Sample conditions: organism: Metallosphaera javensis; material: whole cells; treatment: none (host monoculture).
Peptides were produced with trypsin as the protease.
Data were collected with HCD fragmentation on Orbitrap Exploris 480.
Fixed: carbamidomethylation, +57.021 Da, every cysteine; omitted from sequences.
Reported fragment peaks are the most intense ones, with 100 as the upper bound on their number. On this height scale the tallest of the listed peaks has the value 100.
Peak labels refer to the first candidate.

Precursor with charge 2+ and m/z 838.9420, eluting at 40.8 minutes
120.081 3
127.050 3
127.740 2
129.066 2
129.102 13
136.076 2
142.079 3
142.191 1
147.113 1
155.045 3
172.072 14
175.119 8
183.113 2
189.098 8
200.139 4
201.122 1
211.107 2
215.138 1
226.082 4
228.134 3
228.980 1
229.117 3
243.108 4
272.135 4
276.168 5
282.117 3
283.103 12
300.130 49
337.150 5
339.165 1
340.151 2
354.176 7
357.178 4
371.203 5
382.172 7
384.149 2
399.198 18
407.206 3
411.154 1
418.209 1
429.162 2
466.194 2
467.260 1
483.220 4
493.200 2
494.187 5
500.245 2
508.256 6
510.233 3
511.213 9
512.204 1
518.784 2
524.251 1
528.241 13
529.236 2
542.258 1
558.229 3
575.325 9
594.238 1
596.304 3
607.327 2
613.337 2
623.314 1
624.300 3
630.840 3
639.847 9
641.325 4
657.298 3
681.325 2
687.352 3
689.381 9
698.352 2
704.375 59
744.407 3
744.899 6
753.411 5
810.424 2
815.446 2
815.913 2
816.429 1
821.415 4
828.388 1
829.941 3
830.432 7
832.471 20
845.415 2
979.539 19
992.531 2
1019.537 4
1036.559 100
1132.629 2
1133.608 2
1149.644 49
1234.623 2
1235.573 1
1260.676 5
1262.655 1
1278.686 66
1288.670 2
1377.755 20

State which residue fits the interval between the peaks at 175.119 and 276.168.
The distance between the peaks is 101.049, which fits the residue mass of threonine (T), 101.048.

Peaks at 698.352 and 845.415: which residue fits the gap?
The peaks are 147.063 apart, matching phenylalanine (F) with residue mass 147.068.

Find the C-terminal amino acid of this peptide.
Arginine (R).

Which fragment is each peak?
120.08: imm. F | 155.05: b2-NH3 | 172.07: b2 | 175.12: y1 | 183.11: int VT-H2O | 200.14: int QV-CO | 201.12: int VT | 211.11: int VE-H2O | 228.13: int QV | 229.12: int VE | 243.11: int NQ | 272.14: a3 | 276.17: y2 | 282.12: b3-H2O | 283.10: b3-NH3 | 300.13: b3 | 339.17: int QVE-H2O | 357.18: int QVE | 371.20: a4 | 382.17: b4-NH3 | 399.20: b4 | 407.21: y3 | 500.25: a5 | 508.26: y4 | 510.23: b5-H2O | 511.21: b5-NH3 | 518.78: y9²⁺ | 528.24: b5 | 575.33: y10²⁺ | 607.33: y5 | 623.31: b6-H2O | 624.30: b6-NH3 | 630.84: y11-H2O²⁺ | 639.85: y11²⁺ | 641.33: b6 | 681.33: b7-NH3 | 687.35: y6-NH3 | 689.38: y12²⁺ | 698.35: b7 | 704.38: y6 | 744.41: y13-H2O²⁺ | 744.90: y13-NH3²⁺ | 753.41: y13²⁺ | 815.45: y7-NH3 | 828.39: b8-NH3 | 829.94: prec-H2O²⁺ | 830.43: prec-NH3²⁺ | 832.47: y7 | 845.42: b8 | 979.54: y8 | 1019.54: y9-NH3 | 1036.56: y9 | 1149.64: y10 | 1260.68: y11-H2O | 1278.69: y11 | 1377.76: y12

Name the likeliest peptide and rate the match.
GNQVEIGFKPVTMTR - very strong, 99%

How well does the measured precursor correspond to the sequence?
The calculated m/z is 838.9431, so the error is -1.3 ppm.